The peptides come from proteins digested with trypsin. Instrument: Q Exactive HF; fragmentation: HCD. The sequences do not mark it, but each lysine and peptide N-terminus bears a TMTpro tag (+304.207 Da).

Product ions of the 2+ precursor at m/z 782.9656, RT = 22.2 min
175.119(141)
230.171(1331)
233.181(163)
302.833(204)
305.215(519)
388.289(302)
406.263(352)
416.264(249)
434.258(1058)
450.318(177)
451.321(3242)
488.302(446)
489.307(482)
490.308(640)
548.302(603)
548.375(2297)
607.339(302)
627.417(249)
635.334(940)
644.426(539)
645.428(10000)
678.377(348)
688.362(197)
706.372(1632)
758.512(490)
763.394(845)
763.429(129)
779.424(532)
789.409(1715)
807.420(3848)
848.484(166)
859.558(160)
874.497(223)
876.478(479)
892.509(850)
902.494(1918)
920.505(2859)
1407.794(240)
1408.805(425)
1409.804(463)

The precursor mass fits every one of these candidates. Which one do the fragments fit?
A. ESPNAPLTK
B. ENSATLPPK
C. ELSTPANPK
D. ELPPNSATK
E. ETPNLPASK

Candidate B, ENSATLPPK. Matched b and y fragment ions: 2 for A, 11 for B, 3 for C, 2 for D and 2 for E.

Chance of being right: 99%
Fragment assignments:
y1+ 451.321
y2+ 548.375
y3+ 645.428
y4+ 758.512
y5+ 859.558
b1+ 434.258
b2+ 548.302
b3+ 635.334
b4+ 706.372
b5+ 807.420
b6+ 920.505
y3-H2O+ 627.417
b4-H2O+ 688.362
b5-H2O+ 789.409
b6-H2O+ 902.494
a1+ 406.263
a3+ 607.339
a4+ 678.377
a5+ 779.424
a6+ 892.509
tag ion 305.215